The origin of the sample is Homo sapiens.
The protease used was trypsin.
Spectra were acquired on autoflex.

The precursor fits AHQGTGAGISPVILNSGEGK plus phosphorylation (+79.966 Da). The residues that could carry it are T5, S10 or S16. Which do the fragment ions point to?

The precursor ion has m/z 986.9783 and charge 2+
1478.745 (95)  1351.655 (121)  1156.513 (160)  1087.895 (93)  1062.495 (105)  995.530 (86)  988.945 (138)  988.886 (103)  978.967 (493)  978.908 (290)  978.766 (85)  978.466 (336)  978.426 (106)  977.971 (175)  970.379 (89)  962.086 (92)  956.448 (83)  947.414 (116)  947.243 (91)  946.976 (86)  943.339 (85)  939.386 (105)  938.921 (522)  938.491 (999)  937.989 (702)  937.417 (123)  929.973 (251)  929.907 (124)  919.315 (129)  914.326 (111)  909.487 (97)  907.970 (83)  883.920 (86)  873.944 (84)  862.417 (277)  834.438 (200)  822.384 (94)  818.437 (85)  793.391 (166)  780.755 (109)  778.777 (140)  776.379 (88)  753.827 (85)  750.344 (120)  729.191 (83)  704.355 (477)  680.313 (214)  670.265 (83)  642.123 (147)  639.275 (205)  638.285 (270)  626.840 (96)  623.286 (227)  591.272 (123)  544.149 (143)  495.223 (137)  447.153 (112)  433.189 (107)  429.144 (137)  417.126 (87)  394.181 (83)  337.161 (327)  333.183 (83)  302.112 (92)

The modification is placed on S10, which gives AHQGTGAGIS[+79.9663]PVILNSGEGK. Checked against b7 at 623.286, b8 at 680.313 and b9 at 793.391: S10 fits, no fit for T5. Placement on S10 fits y6 at 591.272, y7 at 704.355 and b12 at 1156.513; placement on S16 does not.

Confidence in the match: 0.99
Annotation:
* 333.18 = y3
* 591.27 = y6
* 704.36 = y7
* 1478.75 = y15
* 337.16 = b3
* 394.18 = b4
* 495.22 = b5
* 623.29 = b7
* 680.31 = b8
* 793.39 = b9
* 1156.51 = b12
* 626.84 = y13-H3PO4++
* 776.38 = b9-NH3
* 862.42 = b10-H3PO4
* 937.99 = precursor-H3PO4++
* 977.97 = precursor-H2O++
* 978.47 = precursor-NH3++
* 938.49 = precursor-H3PO4++ isotope
* 978.97 = precursor-NH3++ isotope